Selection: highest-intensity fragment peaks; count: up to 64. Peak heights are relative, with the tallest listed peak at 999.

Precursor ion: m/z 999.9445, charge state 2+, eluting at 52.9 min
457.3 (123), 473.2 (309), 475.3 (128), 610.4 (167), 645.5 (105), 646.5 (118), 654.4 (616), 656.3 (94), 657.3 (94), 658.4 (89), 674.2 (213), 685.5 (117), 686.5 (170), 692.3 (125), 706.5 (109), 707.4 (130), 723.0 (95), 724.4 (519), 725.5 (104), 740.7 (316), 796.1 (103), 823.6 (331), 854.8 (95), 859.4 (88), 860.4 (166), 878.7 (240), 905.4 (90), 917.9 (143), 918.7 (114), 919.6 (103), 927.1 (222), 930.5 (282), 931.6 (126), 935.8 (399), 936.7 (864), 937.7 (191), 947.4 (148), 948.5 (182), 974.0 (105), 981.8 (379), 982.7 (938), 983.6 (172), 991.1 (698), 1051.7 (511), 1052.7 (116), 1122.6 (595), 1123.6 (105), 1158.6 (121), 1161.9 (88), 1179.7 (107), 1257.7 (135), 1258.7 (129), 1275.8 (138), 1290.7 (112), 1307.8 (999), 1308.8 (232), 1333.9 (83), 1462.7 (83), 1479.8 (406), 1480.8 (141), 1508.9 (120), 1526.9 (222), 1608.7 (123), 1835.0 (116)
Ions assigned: 473.2 (y5) | 610.4 (y6) | 724.4 (y7) | 823.6 (y8) | 936.7 (y9) | 1051.7 (y10) | 1122.6 (y11) | 1307.8 (y13) | 654.4 (y13²⁺) | 1479.8 (y15) | 740.7 (y15²⁺) | 1608.7 (y16) | 878.7 (y17²⁺) | 935.8 (y18²⁺) | 692.3 (b6) | 948.5 (b9) | 707.4 (y7-NH3) | 1290.7 (y13-NH3) | 1462.7 (y15-NH3) | 796.1 (y16-H2O²⁺) | 859.4 (b8-H2O) | 860.4 (b8-NH3) | 930.5 (b9-H2O) | 1158.6 (b11-H2O) | 1257.7 (b12-H2O) | 991.1 (precursor-H2O²⁺) | 725.5 (y7 isotope) | 931.6 (b9-H2O isotope) | 937.7 (y9 isotope) | 1052.7 (y10 isotope) | 1123.6 (y11 isotope) | 1258.7 (b12-H2O isotope) | 1308.8 (y13 isotope) | 1480.8 (y15 isotope)
Best candidate: ENFEGDGQADLVNHGGPDK
Probability correct: 99%
Other contenders: none
Modified residues: none
Theoretical neutral mass: 1997.8715 Da
Share of listed intensity explained: 67%
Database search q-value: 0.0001
Protein: Uncharacterized protein YflK (yflK, O34542)
Taxon: Bacillus subtilis
Residues the ladder does not order: G5-D6, G7-Q8, G15-K19

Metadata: The specimen is from Bacillus subtilis subsp. subtilis str. 168. Experimental condition: strain: 168 trp+; material: cells; extract: trypsin digest; method: LTQ Orbitrap Elite, CID. Proteins were subjected to digestion with trypsin. Fragmentation | CID. Fragment tolerance: 0.5 m/z.